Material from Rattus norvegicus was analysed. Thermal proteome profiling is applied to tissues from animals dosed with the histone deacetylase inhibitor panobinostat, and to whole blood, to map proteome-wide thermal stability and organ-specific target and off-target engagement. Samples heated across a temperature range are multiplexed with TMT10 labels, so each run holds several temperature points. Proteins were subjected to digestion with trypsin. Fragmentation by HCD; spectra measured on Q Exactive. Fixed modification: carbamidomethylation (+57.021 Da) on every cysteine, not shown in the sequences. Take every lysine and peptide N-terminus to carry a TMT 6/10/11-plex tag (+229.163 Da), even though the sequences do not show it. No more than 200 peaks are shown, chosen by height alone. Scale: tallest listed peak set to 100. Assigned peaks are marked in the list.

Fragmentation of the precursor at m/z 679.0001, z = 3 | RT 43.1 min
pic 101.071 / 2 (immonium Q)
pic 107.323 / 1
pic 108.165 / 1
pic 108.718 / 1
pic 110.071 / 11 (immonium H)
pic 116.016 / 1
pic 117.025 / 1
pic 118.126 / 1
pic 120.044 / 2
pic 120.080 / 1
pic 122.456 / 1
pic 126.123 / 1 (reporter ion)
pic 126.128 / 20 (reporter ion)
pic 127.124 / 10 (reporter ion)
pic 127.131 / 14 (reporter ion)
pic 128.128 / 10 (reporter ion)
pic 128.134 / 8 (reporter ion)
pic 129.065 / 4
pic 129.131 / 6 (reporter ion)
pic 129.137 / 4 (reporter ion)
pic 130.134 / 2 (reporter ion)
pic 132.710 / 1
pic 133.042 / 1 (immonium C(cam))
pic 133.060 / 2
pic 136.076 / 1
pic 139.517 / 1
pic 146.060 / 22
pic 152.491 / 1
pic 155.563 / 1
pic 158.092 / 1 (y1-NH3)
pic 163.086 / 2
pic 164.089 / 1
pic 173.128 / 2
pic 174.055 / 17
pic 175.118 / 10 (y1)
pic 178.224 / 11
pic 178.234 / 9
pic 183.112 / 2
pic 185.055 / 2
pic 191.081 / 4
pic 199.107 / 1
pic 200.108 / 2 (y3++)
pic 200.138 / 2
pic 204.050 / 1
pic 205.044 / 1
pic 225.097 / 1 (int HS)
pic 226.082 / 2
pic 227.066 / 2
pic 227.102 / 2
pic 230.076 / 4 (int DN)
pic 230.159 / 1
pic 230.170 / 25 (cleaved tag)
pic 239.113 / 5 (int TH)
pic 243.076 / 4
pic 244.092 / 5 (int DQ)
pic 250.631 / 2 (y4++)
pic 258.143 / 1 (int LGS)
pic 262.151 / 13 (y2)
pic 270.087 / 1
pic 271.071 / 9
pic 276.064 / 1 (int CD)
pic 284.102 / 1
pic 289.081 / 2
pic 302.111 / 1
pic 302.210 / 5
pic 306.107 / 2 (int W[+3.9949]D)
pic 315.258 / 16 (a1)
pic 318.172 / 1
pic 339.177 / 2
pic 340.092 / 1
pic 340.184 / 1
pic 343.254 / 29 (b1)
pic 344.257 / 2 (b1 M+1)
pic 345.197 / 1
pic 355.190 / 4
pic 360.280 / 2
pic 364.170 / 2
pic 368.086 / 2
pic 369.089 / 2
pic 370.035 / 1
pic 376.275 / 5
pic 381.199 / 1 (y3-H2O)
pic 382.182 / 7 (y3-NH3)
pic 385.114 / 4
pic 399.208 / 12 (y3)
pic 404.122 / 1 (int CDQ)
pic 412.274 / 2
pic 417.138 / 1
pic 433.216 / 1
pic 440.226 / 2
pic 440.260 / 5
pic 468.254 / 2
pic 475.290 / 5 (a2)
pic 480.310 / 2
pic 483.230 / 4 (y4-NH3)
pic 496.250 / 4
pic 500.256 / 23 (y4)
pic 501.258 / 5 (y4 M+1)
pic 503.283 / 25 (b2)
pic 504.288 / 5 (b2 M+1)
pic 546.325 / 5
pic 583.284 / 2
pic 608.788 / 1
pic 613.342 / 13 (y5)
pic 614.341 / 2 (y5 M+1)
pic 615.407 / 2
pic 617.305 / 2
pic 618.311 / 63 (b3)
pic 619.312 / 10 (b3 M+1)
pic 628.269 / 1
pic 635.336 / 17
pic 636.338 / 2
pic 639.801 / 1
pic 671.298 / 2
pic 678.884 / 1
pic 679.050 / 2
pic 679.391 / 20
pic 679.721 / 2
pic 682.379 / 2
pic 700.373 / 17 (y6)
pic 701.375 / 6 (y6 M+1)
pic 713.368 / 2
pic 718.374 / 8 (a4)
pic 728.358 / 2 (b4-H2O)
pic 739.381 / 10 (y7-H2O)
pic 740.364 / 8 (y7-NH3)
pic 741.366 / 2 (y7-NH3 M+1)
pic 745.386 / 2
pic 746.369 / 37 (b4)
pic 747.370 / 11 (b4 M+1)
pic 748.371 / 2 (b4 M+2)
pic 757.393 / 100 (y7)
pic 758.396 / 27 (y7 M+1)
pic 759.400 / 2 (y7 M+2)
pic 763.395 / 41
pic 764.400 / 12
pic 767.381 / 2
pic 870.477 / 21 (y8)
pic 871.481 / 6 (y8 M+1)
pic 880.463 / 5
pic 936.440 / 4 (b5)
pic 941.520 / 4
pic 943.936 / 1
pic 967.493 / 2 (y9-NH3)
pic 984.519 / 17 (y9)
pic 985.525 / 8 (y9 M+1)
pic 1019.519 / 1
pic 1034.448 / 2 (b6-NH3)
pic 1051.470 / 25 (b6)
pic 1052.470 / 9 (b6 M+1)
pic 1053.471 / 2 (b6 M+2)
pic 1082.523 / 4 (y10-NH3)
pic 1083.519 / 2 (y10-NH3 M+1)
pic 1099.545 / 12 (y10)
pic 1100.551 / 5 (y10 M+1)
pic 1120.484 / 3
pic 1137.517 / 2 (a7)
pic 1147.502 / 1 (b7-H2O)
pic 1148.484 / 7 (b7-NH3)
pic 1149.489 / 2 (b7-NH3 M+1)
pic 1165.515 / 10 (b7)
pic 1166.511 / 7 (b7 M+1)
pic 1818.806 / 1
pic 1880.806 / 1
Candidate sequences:
1) ICDQW[+3.9949]DNLGSLTHSR: probable
PTMs: oxidation to kynurenine on W5 | Explained intensity: 71% | Bonds covered: 14 of 14